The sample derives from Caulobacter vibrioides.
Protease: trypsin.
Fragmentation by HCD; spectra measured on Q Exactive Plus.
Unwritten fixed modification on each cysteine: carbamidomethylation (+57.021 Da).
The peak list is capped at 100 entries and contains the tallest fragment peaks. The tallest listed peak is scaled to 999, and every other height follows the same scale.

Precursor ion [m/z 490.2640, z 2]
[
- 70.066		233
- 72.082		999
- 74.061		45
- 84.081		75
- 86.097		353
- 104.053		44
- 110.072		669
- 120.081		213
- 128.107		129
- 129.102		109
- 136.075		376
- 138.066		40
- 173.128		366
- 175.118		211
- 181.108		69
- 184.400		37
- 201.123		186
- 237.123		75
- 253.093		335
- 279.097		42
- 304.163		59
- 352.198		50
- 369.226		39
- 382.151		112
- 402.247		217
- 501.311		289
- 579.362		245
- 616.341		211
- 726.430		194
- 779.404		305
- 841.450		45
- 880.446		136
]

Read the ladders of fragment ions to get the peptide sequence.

The precursor has m/z 490.2640 and charge 2+, which gives a neutral mass of 978.513 Da.

Reading from the C-terminal end, the y series starts at water plus a proton (19.018):
y1 175.118: +156.100 = R
y ion 402.247: +227.129 = a mass that would fit A + R, or L/I + N, or Q + V
y ion 501.311: +99.064 = V
y ion 616.341: +115.030 = D
y ion 779.404: +163.063 = Y
y ion 880.446: +101.042 = T
The last y ion falls 99.07 short of MH+, which corresponds to V

Sequence with mass gaps: VTYDV{227.129}R.

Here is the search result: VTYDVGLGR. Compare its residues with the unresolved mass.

- GLG: calculated 227.127, observed 227.129
Whole peptide: calculated 978.513 Da, measured 978.513.

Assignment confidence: 0.99
Labelled peaks: y1 (175.118), y4 (402.247), y5 (501.311), y6 (616.341), y7 (779.404), y8 (880.446), b2 (201.123), a2 (173.128), int(YD) (279.097), immonium V (72.082), immonium T (74.061), immonium L/I (86.097), immonium Y (136.075)
Probable second peptide in the scan: HDFPLPPR (2+, m/z 489.76): b2 (253.093), y3 (369.226), y5 (579.362), y6 (726.430), y7 (841.450)